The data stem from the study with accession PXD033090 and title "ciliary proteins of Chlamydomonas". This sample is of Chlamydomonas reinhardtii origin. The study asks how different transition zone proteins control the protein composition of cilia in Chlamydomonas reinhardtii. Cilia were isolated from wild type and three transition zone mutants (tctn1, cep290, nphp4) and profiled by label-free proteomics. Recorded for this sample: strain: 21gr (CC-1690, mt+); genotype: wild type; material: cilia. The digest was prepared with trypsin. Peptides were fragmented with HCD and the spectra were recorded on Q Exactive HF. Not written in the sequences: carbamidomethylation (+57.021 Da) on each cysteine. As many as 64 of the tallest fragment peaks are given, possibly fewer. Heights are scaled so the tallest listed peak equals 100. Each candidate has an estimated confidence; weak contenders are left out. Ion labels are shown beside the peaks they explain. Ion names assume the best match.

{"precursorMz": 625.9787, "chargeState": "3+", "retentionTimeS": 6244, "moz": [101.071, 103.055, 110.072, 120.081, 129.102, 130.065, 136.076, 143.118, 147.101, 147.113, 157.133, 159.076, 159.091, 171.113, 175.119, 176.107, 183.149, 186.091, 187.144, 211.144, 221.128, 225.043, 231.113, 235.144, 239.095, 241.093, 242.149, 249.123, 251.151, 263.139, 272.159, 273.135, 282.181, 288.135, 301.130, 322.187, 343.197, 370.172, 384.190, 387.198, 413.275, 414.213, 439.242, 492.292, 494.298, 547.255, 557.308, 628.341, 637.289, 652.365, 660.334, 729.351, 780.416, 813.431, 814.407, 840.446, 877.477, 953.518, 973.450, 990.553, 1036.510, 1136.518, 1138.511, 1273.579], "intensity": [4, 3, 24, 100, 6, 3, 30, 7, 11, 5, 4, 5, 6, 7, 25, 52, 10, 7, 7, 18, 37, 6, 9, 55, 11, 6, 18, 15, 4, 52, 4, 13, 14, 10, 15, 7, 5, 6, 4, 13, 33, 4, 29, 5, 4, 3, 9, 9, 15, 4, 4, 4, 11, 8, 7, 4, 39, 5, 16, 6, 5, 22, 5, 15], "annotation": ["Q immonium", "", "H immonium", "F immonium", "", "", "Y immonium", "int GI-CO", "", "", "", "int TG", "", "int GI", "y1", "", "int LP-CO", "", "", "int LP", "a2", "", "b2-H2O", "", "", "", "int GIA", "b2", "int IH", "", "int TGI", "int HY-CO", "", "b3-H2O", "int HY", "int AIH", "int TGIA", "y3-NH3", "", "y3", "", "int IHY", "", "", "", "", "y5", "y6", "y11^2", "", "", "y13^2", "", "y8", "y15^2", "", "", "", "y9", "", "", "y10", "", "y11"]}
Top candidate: FTGIAIHYCGQAGLPDR 99%
Chemical formula: C83H126N24O24S; Calculated mass: 1874.9098 Da; Precursor mass error: +2.4 ppm; Explained intensity: 55%; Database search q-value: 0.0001; Protein: Fibrocystin-L (CHLRE_07g340450v5, A0A2K3DKH4); Location: 3436-3452; Species: Chlamydomonas reinhardtii; Residues the ladder does not order: F1-T2, G3-I4, A5-I6, G10-Q11, G13-L14, P15-D16